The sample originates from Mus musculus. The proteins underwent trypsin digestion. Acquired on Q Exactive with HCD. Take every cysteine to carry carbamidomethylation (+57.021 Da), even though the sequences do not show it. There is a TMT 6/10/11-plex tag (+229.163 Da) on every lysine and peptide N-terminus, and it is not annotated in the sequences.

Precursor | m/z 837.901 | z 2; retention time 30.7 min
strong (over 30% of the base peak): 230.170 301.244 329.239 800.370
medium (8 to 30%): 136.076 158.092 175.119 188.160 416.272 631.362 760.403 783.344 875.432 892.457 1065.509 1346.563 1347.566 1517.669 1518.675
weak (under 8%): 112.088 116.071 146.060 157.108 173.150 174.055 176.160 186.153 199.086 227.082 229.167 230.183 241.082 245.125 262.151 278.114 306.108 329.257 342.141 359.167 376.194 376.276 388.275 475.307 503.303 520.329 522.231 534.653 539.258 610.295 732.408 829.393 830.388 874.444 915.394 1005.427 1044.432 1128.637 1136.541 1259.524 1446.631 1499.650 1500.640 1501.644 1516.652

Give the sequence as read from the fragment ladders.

The precursor appears at m/z 837.901 with charge 2+; its neutral mass is 1673.787 Da.

y series from the C-terminal end, starting value H2O + H+ (19.018):
y1 175.119: +156.101 = R
y2 262.151: +87.032 = S
y3 376.194: +114.043 = N
y4 539.258: +163.064 = Y
y5 610.295: +71.037 = A
y6 800.370: +190.075 = W(+3.99)
y7 915.394: +115.024 = D
y8 1044.432: +129.038 = E
y10 1259.524: +215.092 = a gap that may be N + T, or Q + S (this step gives no order)
y11 1346.563: +87.039 = S
What remains between the final y ion and the whole peptide (MH+)? 328.23 = V with the terminal +229.16

b series (read from the N-terminus; start 1.007, a proton):
b1 329.239: +328.232 = V with the terminal +229.16
b2 416.272: +87.033 = S
b3 503.303: +87.031 = S
b4 631.362: +128.059 = Q
b5 760.403: +129.041 = E
b6 875.432: +115.029 = D
b7 1065.509: +190.077 = W(+3.99)
b8 1136.541: +71.032 = A

The peptide VSSQEDW(kyn)AYNSR is the match, with a theoretical mass of 1673.785 Da.

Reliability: 90%
Annotated peaks: 230.170 = tag ion | 329.239 = b1 | 800.370 = y6 | 301.244 = a1 | 875.432 = b6 | 175.119 = y1 | 783.344 = y6-NH3 | 631.362 = b4 | 416.272 = b2 | 1347.566 = y11 iso1 | 136.076 = immonium Y | 1346.563 = y11 | 760.403 = b5 | 1065.509 = b7 | 158.092 = y1-NH3 | 503.303 = b3 | 610.295 = y5 | 915.394 = y7 | 359.167 = y3-NH3 | 539.258 = y4 | 262.151 = y2 | 1259.524 = y10 | 475.307 = a3 | 278.114 = int YN | 1136.541 = b8 | 388.275 = a2 | 112.088 = immonium R-NH3 | 376.194 = y3 | 732.408 = a5 | 829.393 = precursor-NH3++ | 245.125 = y2-NH3 | 1044.432 = y8 | 157.108 = y1-H2O | 306.108 = int DW(kyn) | 522.231 = y4-NH3